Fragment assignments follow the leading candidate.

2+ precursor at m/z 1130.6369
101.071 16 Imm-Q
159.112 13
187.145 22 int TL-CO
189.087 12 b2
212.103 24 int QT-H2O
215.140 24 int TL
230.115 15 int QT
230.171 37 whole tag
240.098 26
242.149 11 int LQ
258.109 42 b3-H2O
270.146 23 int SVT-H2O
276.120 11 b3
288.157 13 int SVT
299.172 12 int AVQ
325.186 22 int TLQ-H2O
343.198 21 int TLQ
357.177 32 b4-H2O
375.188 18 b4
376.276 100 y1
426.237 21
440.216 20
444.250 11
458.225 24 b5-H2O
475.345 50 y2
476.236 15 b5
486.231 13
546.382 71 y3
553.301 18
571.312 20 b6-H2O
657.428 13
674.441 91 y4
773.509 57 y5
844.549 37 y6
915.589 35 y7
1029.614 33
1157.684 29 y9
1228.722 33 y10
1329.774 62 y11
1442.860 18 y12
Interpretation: TSSVTLQTITAQNAAVQAVK(tmt), probability 0.99
Mass error: -2.0 ppm; Matched intensity: 86%; Bond coverage: 15 of 19; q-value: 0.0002; Protein match: MICOS complex subunit Mic60 (Immt, Q8CAQ8); Stretches of unproven order: T1-S2, L6-T8, Q12-N13

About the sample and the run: Source species: Mus musculus. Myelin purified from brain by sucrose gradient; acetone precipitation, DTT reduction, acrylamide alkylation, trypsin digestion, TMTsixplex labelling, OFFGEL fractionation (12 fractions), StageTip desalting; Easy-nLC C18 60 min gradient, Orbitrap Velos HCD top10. The sample: material: brain myelin; mixed conditions: wild type and FA2H knockout at 6, 13 and 17 months. The protease here was trypsin. Acquisition instrument: LTQ Orbitrap Velos. Fragment peaks have been charge-reduced to 1+ wherever their charge could be determined.